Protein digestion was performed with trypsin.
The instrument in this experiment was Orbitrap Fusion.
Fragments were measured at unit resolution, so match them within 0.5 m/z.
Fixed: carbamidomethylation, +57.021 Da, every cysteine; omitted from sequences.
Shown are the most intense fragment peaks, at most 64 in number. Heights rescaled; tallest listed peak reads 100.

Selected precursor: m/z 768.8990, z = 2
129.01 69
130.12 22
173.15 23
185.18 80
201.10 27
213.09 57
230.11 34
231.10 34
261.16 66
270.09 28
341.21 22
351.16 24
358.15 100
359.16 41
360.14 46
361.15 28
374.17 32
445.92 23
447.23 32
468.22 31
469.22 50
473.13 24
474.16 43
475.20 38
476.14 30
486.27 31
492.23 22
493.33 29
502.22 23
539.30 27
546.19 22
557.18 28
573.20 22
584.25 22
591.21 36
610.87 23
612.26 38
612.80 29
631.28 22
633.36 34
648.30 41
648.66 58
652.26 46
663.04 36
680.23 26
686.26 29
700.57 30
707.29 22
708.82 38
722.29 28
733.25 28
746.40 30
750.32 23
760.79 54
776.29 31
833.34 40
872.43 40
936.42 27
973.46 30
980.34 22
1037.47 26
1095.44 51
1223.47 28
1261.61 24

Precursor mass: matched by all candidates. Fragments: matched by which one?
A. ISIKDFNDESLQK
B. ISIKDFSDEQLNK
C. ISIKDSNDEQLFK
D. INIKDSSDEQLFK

Answer: B, ISIKDFSDEQLNK.

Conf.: 99%
Peak assignments:
- 129.01: y1-18
- 173.15: a2
- 201.10: b2
- 261.16: y2
- 374.17: y3
- 502.22: y4
- 539.30: b5-18
- 557.18: b5
- 612.26: y10^2
- 631.28: y5
- 686.26: b6-18
- 746.40: y6
- 833.34: y7
- 980.34: y8
- 1095.44: y9
- 1223.47: y10